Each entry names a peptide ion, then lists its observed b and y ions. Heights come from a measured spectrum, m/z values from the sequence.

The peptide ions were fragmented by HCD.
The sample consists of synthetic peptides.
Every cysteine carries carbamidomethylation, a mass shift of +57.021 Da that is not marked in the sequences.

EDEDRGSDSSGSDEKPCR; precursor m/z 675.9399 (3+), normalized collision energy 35
    345.1736 : 9.14 (y5++)
    432.2024 : 100.00 (y3)
    446.2031 : 13.29 (y7++)
    474.7138 : 17.44 (y8++)
    560.2973 : 16.65 (y4)
    689.3399 : 15.93 (y5)
    804.3669 : 12.84 (y6)
    891.3989 : 20.23 (y7)
    904.3279 : 19.51 (b8)
    948.4203 : 17.10 (y8)
    991.3599 : 8.77 (b9)
    1135.4135 : 11.19 (b11)
    1337.4724 : 16.05 (b13)
    1466.5150 : 12.82 (b14)

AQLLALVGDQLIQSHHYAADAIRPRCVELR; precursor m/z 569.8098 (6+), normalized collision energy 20
    200.1030 : 100.00 (b2)
    288.2030 : 6.88 (y2)
    313.1870 : 44.80 (b3)
    423.9118 : 17.15 (y10+++)
    426.2711 : 13.20 (b4)
    497.3082 : 53.27 (b5)
    563.9666 : 39.11 (y14+++)
    610.3923 : 95.31 (b6)
    655.3392 : 15.16 (y16+++)
    684.3499 : 15.92 (y17+++)
    709.4607 : 14.58 (b7)
    727.0361 : 19.78 (y18+++)
    728.3961 : 6.33 (y12++)
    802.4255 : 10.08 (y20+++)
    845.4463 : 8.02 (y14++)
    902.4611 : 14.06 (y23+++)

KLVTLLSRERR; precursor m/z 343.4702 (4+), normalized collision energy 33
    166.1137 : 5.90 (y2++)
    175.1190 : 100.00 (y1)
    206.1261 : 0.69 (y4+++)
    230.6350 : 0.94 (y3++)
    235.1368 : 0.87 (y5+++)
    242.1863 : 2.64 (b2)
    272.8315 : 3.14 (y6+++)
    308.6855 : 1.47 (y4++)
    310.5262 : 4.29 (y7+++)
    331.2201 : 7.43 (y2)
    341.2547 : 2.99 (b3)
    344.2087 : 14.25 (y8+++)
    352.2015 : 13.54 (y5++)
    377.2315 : 11.15 (y9+++)
    408.7436 : 27.05 (y6++)
    414.9262 : 6.16 (y10+++)
    460.2627 : 1.85 (y3)
    465.2856 : 28.42 (y7++)
    515.8094 : 95.21 (y8++)
    555.3865 : 0.42 (b5)
    565.3436 : 26.12 (y9++)
    616.3638 : 0.54 (y4)
    816.4799 : 0.89 (y6)

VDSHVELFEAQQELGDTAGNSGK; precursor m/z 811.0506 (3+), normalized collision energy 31
    147.1128 : 10.37 (y1)
    204.1343 : 7.34 (y2)
    291.1663 : 16.89 (y3)
    405.2092 : 8.12 (y4)
    439.1936 : 16.26 (b4)
    462.2307 : 27.86 (y5)
    528.7535 : 11.65 (b9++)
    533.2678 : 16.81 (y6)
    538.2620 : 19.80 (b5)
    564.2720 : 10.58 (b10++)
    628.3013 : 8.67 (b11++)
    634.3155 : 26.32 (y7)
    667.3046 : 25.68 (b6)
    692.3306 : 10.85 (b12++)
    749.3424 : 19.26 (y8)
    756.8519 : 8.58 (b13++)
    780.3887 : 47.85 (b7)
    806.3639 : 100.00 (y9)
    919.4479 : 54.39 (y10)
    927.4570 : 30.69 (b8)
    1048.4906 : 27.37 (y11)
    1056.4996 : 34.77 (b9)
    1127.5367 : 25.63 (b10)
    1176.5491 : 13.07 (y12)